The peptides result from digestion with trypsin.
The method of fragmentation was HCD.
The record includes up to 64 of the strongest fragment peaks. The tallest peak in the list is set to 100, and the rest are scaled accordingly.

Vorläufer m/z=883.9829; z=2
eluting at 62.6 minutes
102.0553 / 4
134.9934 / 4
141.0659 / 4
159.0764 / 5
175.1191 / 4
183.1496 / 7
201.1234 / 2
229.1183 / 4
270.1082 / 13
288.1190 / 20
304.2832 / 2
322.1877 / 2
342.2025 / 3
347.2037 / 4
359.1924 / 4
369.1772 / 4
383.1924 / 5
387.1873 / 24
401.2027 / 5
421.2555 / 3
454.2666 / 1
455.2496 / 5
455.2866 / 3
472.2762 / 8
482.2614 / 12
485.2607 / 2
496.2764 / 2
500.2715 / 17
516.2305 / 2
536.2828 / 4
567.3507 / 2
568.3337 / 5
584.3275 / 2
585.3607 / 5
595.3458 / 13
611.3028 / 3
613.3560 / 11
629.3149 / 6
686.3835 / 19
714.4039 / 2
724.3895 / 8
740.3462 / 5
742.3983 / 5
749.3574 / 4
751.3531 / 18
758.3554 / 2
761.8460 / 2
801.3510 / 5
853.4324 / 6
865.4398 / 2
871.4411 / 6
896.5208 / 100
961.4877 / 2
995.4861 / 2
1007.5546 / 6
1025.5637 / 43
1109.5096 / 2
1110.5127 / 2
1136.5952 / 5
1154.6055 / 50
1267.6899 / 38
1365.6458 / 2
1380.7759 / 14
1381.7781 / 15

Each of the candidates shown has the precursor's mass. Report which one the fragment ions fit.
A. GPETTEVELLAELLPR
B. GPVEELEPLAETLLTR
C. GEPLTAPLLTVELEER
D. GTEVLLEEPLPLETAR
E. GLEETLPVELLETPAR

D, sequence GTEVLLEEPLPLETAR.

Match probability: 99%
Ion assignments: 896.5208 (y8), 1154.6055 (y10), 1025.5637 (y9), 1267.6899 (y11), 387.1873 (b4), 288.1190 (b3), 686.3835 (y6), 500.2715 (b5), 1381.7781 (y12+i), 1380.7759 (y12), 270.1082 (b3-H2O), 595.3458 (b6-H2O), 482.2614 (b5-H2O), 613.3560 (b6), 724.3895 (b7-H2O), 472.2762 (a5), 1007.5546 (y9-H2O), 871.4411 (b8), 853.4324 (b8-H2O), 742.3983 (b7), 585.3607 (a6), 1136.5952 (y10-H2O), 159.0764 (b2), 141.0659 (b2-H2O), 359.1924 (a4), 347.2037 (y3), 175.1191 (y1), 229.1183 (internal EV), 102.0553 (imm. E), 369.1772 (b4-H2O), 455.2866 (internal EVLL), 342.2025 (internal EVL), 714.4039 (a7), 485.2607 (internal LLEE), 201.1234 (internal EV-CO)